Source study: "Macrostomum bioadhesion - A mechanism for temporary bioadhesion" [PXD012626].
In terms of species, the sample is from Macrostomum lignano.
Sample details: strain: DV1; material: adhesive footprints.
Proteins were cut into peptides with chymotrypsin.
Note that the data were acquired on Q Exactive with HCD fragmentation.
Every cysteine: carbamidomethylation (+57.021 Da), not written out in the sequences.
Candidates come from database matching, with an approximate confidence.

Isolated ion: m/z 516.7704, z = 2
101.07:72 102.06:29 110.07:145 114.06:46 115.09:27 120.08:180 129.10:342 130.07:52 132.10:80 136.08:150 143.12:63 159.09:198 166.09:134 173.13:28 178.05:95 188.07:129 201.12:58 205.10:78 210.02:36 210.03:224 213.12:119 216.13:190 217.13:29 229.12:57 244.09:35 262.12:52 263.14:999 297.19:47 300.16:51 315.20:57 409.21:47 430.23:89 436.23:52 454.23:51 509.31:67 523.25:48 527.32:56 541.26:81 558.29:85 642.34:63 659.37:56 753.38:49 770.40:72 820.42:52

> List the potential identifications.
(ac)-AVSKVDQPF, 99%

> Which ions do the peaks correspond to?
166.09 -> y1 +F, 263.14 -> y2 +P, 820.42 -> y7, 114.06 -> b1 +(ac)-A, 213.12 -> b2 +V, 300.16 -> b3 +S, 527.32 -> b5 +KV, 642.34 -> b6 +D, 770.40 -> b7 +Q, 509.31 -> b5-18, 753.38 -> b7-17, 216.13 -> internal SK, 244.09 -> internal DQ, 297.19 -> internal VSK-18, 315.20 -> internal VSK, 430.23 -> internal SKVD, 101.07 -> imm. Q, 120.08 -> imm. F

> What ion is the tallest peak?
The peak at m/z 263.14 is the ion y2, which here means the last 2 residues (PF), charge 1+.